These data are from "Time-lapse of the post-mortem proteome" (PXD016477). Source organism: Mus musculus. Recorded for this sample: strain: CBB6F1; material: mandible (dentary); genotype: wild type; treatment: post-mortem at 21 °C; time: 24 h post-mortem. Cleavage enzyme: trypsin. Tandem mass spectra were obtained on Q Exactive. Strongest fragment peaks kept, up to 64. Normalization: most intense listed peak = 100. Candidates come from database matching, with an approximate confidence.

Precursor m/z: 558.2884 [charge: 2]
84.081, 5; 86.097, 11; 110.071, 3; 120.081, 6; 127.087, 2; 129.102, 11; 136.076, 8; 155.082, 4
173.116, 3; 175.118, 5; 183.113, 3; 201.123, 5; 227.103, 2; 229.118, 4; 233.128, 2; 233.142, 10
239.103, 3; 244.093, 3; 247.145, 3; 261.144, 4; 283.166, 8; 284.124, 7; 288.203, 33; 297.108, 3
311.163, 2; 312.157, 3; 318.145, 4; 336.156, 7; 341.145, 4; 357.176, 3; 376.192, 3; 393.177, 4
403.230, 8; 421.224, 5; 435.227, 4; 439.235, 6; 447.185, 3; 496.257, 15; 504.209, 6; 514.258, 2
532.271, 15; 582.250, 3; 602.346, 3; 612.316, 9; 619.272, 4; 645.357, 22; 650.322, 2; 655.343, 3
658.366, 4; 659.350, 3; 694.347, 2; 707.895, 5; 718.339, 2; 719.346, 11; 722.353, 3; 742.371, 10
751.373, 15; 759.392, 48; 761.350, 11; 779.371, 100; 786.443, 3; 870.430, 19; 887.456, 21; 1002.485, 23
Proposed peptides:
1. IDQNLEDLR 0.99
PTMs: none; Calculated mass: 1114.5619 Da; Mass error: +0.4 ppm; Matched intensity: 42%; Protein: Apolipoprotein A-IV (Apoa4, P06728); Residues: 212-220; Neutral mass: 1114.562 Da; Termini: one end was not made by the enzyme
Explained peaks:
  175.118 y1
  288.203 y2
  403.230 y3
  532.271 y4
  645.357 y5
  759.392 y6
  887.456 y7
  1002.485 y8
  229.118 b2
  357.176 b3
  514.258 y4-H2O
  742.371 y6-NH3
  870.430 y7-NH3
  435.227 y7-H2O++
  201.123 a2
  244.093 internal-DQ
  86.097 L/I immonium